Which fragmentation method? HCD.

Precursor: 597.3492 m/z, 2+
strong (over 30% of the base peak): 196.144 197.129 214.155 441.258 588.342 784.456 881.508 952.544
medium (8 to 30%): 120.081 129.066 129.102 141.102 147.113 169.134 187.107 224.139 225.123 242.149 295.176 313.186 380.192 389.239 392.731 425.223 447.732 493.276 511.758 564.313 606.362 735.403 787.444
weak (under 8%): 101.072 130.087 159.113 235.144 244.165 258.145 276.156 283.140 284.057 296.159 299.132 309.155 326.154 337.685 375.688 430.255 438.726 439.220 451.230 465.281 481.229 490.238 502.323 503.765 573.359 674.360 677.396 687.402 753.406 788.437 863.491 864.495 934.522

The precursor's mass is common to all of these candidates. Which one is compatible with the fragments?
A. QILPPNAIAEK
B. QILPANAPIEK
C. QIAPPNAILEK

Answer C: QIAPPNAILEK. Number of matched b and y ions: 4 for A, 5 for B and 13 for C.

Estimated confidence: very strong
Marked peaks: 881.51 = y8; 441.26 = y8++; 214.16 = a2; 952.54 = y9; 784.46 = y7; 588.34 = parent-H2O++; 242.15 = b2; 295.18 = b3-H2O; 129.10 = y1-H2O; 224.14 = b2-H2O; 493.28 = internal PPNAI; 606.36 = internal PPNAIL; 147.11 = y1; 313.19 = b3; 392.73 = y7++; 389.24 = y3; 380.19 = internal APPN; 225.12 = b2-NH3; 787.44 = b8-H2O; 276.16 = y2; 296.16 = b3-NH3; 101.07 = a1; 309.16 = internal PPN; 130.09 = y1-NH3; 258.15 = y2-H2O; 283.14 = internal PNA; 674.36 = b7-H2O; 573.36 = y5; 687.40 = y6; 502.32 = y4; 863.49 = y8-H2O